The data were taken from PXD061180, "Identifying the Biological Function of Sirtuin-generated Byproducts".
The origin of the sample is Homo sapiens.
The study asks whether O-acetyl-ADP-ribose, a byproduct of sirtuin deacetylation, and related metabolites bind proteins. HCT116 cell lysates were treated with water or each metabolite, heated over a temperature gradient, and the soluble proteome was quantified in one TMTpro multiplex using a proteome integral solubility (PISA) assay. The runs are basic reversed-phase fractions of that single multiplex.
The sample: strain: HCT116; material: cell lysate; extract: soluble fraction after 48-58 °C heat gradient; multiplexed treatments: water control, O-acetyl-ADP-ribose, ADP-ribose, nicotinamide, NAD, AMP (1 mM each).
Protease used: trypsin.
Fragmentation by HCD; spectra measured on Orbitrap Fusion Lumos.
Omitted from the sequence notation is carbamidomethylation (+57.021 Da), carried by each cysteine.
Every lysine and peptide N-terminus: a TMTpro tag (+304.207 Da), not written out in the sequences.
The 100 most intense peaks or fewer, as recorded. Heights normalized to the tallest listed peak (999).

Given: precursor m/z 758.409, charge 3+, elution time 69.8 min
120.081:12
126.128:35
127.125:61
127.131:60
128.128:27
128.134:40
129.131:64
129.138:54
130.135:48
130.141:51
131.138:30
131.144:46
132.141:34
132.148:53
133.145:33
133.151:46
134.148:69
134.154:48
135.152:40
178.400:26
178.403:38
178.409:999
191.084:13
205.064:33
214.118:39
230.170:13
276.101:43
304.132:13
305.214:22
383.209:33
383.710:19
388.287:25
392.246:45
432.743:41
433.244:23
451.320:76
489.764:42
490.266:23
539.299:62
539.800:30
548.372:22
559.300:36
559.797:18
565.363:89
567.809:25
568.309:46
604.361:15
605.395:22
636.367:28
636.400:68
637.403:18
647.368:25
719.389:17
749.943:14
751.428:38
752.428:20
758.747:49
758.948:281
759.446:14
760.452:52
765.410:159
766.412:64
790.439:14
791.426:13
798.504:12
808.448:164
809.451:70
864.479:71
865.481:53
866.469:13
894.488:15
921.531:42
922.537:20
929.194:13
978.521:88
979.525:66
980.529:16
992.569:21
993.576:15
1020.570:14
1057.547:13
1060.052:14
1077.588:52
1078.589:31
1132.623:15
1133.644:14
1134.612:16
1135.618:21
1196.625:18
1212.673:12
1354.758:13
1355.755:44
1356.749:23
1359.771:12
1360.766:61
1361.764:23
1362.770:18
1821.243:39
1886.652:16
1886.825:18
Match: SPFEVNVGM[+15.9949]ALGDANK [secure]
Modifications: oxidation on M9; Protein: Filamin-C (FLNC, Q14315); Residues: 362-377; Organism: Homo sapiens; Order not fixed by the main ion series: P2-F3
Fragment matches: y1+ 451.320 | y2+ 565.363 | y3+ 636.400 | y4+ 751.428 | y5+ 808.448 | y6+ 921.531 | y7+ 992.569 | y9+ 1196.625 | b1+ 392.246 | b3+ 636.367 | b4+ 765.410 | b5+ 864.479 | b6+ 978.521 | b7+ 1077.588 | b8+ 1134.612 | y5-H2O+ 790.439 | y5-NH3+ 791.426 | y9-CH4SO+ 1132.623 | internal GM[+15.9949]A 276.101 | internal VGM[+15.9949] 304.132 | imm F 120.081 | whole tag 305.214 | reporter 126.128 | reporter 127.125 | reporter 127.131 | reporter 128.128 | reporter 128.134 | reporter 129.131 | reporter 129.138 | reporter 130.135 | reporter 130.141 | reporter 131.138 | reporter 131.144 | reporter 132.141 | reporter 132.148 | reporter 133.145 | reporter 133.151 | reporter 134.148 | reporter 134.154 | reporter 135.152 | y3+ isotope 637.403 | y4+ isotope 752.428 | b4+ isotope 766.412 | y5+ isotope 809.451 | b5+ isotope 865.481 | y6+ isotope 922.537 | b6+ isotope 979.525 | b6+ 2nd isotope 980.529 | y7+ isotope 993.576 | b7+ isotope 1078.589 | b8+ isotope 1135.618